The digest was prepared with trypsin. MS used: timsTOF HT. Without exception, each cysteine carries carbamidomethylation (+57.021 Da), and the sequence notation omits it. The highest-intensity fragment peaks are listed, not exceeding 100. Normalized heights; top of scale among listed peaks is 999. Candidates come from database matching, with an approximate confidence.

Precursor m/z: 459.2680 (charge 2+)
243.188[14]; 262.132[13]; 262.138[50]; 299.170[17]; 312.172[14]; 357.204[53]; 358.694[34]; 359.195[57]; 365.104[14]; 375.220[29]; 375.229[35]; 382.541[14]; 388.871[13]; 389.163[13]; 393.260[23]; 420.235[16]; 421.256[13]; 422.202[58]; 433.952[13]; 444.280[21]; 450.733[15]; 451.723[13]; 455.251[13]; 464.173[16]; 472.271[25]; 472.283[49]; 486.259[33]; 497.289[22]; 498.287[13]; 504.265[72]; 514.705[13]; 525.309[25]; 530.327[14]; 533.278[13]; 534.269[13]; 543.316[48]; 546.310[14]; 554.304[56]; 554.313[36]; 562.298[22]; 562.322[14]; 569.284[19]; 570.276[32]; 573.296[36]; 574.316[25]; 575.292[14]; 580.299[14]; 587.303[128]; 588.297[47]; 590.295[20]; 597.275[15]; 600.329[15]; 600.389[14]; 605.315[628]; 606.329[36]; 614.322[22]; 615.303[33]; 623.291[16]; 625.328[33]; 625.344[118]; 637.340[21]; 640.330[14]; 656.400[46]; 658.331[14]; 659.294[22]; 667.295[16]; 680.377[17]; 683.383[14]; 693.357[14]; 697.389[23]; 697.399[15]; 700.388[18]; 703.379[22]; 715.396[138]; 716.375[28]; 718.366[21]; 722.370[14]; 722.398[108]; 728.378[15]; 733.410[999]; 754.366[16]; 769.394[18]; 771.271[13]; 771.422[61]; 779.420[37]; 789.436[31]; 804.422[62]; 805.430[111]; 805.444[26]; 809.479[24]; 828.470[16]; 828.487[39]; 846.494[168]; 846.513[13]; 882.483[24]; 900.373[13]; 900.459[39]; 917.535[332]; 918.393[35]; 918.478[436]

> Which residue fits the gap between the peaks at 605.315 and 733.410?
A gap of 128.095 fits lysine (K), residue mass 128.095.

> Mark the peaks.
262.138 y2, 358.694 y6-NH3^2, 359.195 int(KTE), 375.220 y3, 486.259 y4-H2O, 504.265 y4, 525.309 b5-H2O, 543.316 b5, 587.303 y5-H2O, 588.297 y5-NH3, 605.315 y5, 656.400 b6, 715.396 y6-H2O, 716.375 y6-NH3, 733.410 y6, 771.422 b7, 828.487 y7-H2O, 846.494 y7, 917.535 parent

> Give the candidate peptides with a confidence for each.
ALKTEIDK
Conf.: 99%
Not ruled out: -

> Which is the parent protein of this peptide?
TlpA family protein disulfide reductase (D1632_04710, A0A3M7LEG8), residues 147 to 154; it is shared, with other genes numbering 1.

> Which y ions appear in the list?
y2, y3, y4, y5, y6 and y7.

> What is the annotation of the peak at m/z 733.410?
m/z 733.410 is y6: the last 6 residues (KTEIDK), charge 1+.

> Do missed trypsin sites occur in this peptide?
1 missed: after K3.